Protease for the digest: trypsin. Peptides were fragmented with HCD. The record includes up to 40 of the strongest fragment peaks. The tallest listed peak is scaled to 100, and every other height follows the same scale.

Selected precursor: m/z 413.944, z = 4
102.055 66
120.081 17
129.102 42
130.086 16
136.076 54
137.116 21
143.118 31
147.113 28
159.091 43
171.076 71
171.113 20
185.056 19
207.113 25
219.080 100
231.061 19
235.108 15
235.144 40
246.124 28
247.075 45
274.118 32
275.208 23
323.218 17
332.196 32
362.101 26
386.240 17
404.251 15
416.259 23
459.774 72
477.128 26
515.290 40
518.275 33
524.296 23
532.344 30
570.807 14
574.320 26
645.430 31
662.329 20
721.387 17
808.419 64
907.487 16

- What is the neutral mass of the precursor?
  Neutral mass = 4 × (m/z − 1.00728) = 1651.747 Da.

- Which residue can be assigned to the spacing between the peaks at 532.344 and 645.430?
  The spacing comes out at 113.086. That corresponds to leucine or isoleucine (L/I), residue mass 113.084.

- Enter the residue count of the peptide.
  It contains 13 residues.

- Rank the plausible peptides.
  DMDDEESWIKEKK (confident, 99%)

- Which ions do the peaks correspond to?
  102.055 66 imm(E)
120.081 17 unknown
129.102 42 y1-H2O
130.086 16 y1-NH3
136.076 54 unknown
137.116 21 unknown
143.118 31 unknown
147.113 28 y1
159.091 43 imm(W)
171.076 71 unknown
171.113 20 unknown
185.056 19 unknown
207.113 25 unknown
219.080 100 a2
231.061 19 int(DD)
235.108 15 unknown
235.144 40 unknown
246.124 28 int(SW-CO)
247.075 45 b2
274.118 32 int(SW)
275.208 23 y2
323.218 17 y5 2+
332.196 32 unknown
362.101 26 b3
386.240 17 y3-H2O
404.251 15 y3
416.259 23 y6 2+
459.774 72 y7 2+
477.128 26 b4
515.290 40 y8-H2O 2+
518.275 33 unknown
524.296 23 y8 2+
532.344 30 y4
570.807 14 unknown
574.320 26 unknown
645.430 31 y5
662.329 20 unknown
721.387 17 unknown
808.419 64 unknown
907.487 16 unknown

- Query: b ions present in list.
  b2, b3 and b4.

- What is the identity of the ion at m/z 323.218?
  The annotation at m/z 323.218 is y5 2+, which stands for the last 5 residues (IKEKK), charge 2+.